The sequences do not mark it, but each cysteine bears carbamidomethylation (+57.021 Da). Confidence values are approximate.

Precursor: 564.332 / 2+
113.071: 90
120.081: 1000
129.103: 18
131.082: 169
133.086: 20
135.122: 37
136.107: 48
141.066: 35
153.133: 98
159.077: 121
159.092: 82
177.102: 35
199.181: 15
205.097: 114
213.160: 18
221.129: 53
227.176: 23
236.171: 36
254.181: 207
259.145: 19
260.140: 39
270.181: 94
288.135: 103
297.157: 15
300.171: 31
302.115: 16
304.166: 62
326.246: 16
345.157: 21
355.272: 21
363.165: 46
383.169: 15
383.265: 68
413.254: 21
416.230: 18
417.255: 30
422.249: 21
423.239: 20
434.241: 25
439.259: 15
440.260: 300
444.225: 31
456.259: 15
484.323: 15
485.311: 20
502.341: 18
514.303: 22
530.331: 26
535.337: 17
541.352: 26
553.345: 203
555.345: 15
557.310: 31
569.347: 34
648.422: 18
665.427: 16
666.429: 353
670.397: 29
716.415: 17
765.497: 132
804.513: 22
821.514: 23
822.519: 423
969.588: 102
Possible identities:
- GTFGVLLWTK(+6) (99%)
Modified residues: a heavy SILAC label on K10; Formula: C49[13C]6H84N12O13; Theoretical neutral mass: 1126.6482 Da; Intensity explained: 87%; Bond coverage: 8 of 9; Protein: Glutathione S-transferase theta-2 (Gstt2, Q61133); Organism: Mus musculus
Assigned peaks: {"120.08": "imm(F)", "131.08": "a2", "135.12": "y1-H2O", "136.11": "y1-NH3", "141.07": "b2-H2O", "153.13": "y1", "159.08": "b2", "159.09": "imm(W)", "177.10": "internal FG-CO", "199.18": "internal LL-CO", "205.10": "internal FG", "213.16": "internal VL", "227.18": "internal LL", "236.17": "y2-H2O", "254.18": "y2", "270.18": "internal GVL", "288.14": "b3-H2O", "300.17": "internal LW", "304.17": "internal FGV", "326.25": "internal VLL", "345.16": "b4-H2O", "363.17": "b4", "383.27": "internal GVLL", "413.25": "internal LLW", "422.25": "y3-H2O", "423.24": "y3-NH3", "440.26": "y3", "444.23": "b5-H2O", "514.30": "internal LLWT", "535.34": "y4-H2O", "553.35": "y4", "557.31": "b6-H2O", "648.42": "y5-H2O", "666.43": "y5", "670.40": "b7-H2O", "765.50": "y6", "804.51": "y7-H2O", "822.52": "y7", "969.59": "y8"}

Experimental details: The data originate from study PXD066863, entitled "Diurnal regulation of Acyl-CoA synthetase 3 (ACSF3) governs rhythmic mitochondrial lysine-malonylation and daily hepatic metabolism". Material from Mus musculus was analysed. Sample details: material: liver; genotype: Acsf3 knockdown (sh-Acsf3); time: 21 hour; extract: anti-malonyl-lysine antibody enrichment; spike-in: heavy SILAC liver reference mix. Peptides were generated by digestion with trypsin. The instrument in this experiment was Orbitrap Exploris 480; ions were fragmented by HCD.